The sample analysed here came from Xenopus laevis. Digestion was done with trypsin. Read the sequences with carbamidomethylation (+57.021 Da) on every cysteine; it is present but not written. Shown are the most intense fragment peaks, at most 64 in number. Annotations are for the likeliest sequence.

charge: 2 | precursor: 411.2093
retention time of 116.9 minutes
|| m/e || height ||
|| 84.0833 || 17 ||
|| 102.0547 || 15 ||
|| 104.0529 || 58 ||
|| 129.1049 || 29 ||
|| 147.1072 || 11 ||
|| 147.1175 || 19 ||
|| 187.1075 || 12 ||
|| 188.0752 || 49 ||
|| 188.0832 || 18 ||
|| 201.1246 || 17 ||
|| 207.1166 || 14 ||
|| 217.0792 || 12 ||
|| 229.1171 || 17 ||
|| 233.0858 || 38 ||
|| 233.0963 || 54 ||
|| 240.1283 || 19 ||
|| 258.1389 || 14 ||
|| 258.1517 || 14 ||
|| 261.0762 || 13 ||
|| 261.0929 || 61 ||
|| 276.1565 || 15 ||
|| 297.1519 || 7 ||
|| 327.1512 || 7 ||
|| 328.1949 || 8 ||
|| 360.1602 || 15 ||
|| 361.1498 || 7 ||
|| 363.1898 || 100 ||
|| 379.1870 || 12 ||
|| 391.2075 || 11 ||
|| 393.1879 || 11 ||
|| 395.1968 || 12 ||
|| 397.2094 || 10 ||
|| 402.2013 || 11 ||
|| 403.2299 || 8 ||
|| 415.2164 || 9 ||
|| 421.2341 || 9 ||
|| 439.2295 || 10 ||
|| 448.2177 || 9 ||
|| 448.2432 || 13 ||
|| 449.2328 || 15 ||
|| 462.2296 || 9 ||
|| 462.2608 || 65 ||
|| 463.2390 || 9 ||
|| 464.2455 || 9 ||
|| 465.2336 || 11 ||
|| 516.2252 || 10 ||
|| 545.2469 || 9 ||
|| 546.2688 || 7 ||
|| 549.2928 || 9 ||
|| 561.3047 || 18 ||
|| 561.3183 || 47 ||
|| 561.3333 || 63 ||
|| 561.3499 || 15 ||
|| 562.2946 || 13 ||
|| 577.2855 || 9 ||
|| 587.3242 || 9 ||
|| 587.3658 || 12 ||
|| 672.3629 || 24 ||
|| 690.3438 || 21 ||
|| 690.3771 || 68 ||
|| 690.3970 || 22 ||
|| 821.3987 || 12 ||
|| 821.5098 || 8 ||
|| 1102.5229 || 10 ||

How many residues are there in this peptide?
The peptide is 7 residues long.

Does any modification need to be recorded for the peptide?
Modifications to report: none.

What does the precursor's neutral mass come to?
820.404 Da, which is the difference m/z − 1.00728 multiplied by 2.

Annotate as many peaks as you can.
84.0833 -> immonium K-NH3; 102.0547 -> immonium E; 104.0529 -> immonium M; 129.1049 -> y1-H2O; 147.1175 -> y1; 187.1075 -> internal VS; 201.1246 -> internal EV-CO; 229.1171 -> internal EV; 233.0963 -> a2; 258.1389 -> y2-H2O; 261.0929 -> b2; 276.1565 -> y2; 328.1949 -> internal EVV; 360.1602 -> b3; 363.1898 -> y3; 402.2013 -> parent-H2O++; 415.2164 -> internal EVVS; 462.2608 -> y4; 546.2688 -> b5; 561.3183 -> y5; 672.3629 -> y6-H2O; 690.3771 -> y6

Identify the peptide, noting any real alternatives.
MEVVSEK
Estimated confidence: 99%